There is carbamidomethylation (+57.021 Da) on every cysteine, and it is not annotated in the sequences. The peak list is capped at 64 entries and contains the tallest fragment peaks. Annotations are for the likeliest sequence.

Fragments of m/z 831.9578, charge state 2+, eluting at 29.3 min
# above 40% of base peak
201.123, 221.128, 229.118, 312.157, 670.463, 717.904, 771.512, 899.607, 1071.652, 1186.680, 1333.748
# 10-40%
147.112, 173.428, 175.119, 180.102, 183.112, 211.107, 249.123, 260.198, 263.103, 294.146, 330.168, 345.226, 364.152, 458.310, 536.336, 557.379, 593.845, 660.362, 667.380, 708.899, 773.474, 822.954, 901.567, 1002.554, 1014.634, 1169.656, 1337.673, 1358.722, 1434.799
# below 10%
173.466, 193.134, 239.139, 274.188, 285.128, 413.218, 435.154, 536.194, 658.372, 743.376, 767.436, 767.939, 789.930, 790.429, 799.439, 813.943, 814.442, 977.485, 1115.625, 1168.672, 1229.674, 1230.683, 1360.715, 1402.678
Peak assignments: y1 +R 175.119 | y2 +V 274.188 | y3 +A 345.226 | y4 +I 458.310 | y5 +V 557.379 | y6 +L 670.463 | y7 +T 771.512 | y8 +K 899.607 | y9 +D 1014.634 | y10 +G 1071.652 | y10 2+ 536.336 | y11 +D 1186.680 | y11 2+ 593.845 | y12 +F 1333.748 | y12 2+ 667.380 | y13 +T 1434.799 | y13 2+ 717.904 | y14 2+ +V 767.436 | b2 +EV 229.118 | b3 +T 330.168 | y11-H2O 1168.672 | y11-NH3 1169.656 | y12-H2O 2+ 658.372 | y13-H2O 2+ 708.899 | b2-H2O 211.107 | b3-H2O 312.157 | a2 201.123 | parent-H2O 2+ 822.954 | TF-CO internal 221.128 | TF internal 249.123 | FD internal 263.103 | TFD internal 364.152 | FDGD internal 435.154 | y14 2+ iso1 767.939
Call: EVTFDGDKTLVIAVR (confidence 0.99)
PTMs: none | Elemental formula: C74H123N19O24 | Calculated monoisotopic mass: 1661.8988 Da | Precursor mass error: +1.3 ppm | Matched intensity: 80% | Cleavages seen: 14 of 14 | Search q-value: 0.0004 | Order not fixed by the main ion series: none

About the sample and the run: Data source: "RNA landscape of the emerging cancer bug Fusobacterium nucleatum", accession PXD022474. The material is from Fusobacterium nucleatum subsp. nucleatum ATCC 23726. Conditions of this sample: strain: ATCC 23726. Proteins were digested with trypsin. MS instrument: Orbitrap Fusion | fragmentation: HCD.